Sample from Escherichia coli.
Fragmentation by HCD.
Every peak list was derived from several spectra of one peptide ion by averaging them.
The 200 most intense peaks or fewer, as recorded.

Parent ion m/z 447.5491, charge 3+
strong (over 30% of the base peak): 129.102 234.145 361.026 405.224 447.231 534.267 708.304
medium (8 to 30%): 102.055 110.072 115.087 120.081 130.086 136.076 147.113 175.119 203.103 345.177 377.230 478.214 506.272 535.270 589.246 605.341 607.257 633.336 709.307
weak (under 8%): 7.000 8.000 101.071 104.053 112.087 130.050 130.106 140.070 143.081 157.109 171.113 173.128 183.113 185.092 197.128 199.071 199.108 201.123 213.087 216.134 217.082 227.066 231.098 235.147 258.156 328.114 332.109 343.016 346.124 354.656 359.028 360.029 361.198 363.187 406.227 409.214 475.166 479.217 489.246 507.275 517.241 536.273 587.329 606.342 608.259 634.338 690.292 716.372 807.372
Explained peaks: 102.06 immonium E, 112.09 immonium R-NH3, 120.08 immonium F, 129.10 y(1)-H2O, 130.09 y(1)-NH3, 130.11 y(1)-H2O isotope, 147.11 y(1), 173.13 internal VT-CO, 183.11 internal VT-H2O, 199.07 internal ES-H2O, 201.12 internal VT, 216.13 y(2)-H2O, 217.08 internal ES, 231.10 y(4)-NH3++, 234.15 y(2), 235.15 y(2) isotope, 258.16 b(2), 328.11 internal TED-H2O, 332.11 internal DES, 345.18 y(3)-H2O, 346.12 internal TED, 354.66 y(6)++, 363.19 y(3), 377.23 a(3), 405.22 b(3), 406.23 b(3) isotope, 475.17 internal TEDE, 478.21 y(4), 479.22 y(4) isotope, 506.27 a(4), 507.28 a(4) isotope, 517.24 b(4)-NH3, 534.27 b(4), 535.27 b(4) isotope, 536.27 b(4) 2nd isotope, 589.25 y(5)-H2O, 605.34 a(5), 606.34 a(5) isotope, 607.26 y(5), 608.26 y(5) isotope, 633.34 b(5), 634.34 b(5) isotope, 690.29 y(6)-H2O, 708.30 y(6), 709.31 y(6) isotope, 716.37 b(6)-H2O, 807.37 y(7)
Assignment: RTFEVTEDESK, probability 0.99
PTMs: none
Formula: C56H89N15O23
Calculated mass: 1339.6256 Da
Explained intensity: 70%
Taxon: Escherichia coli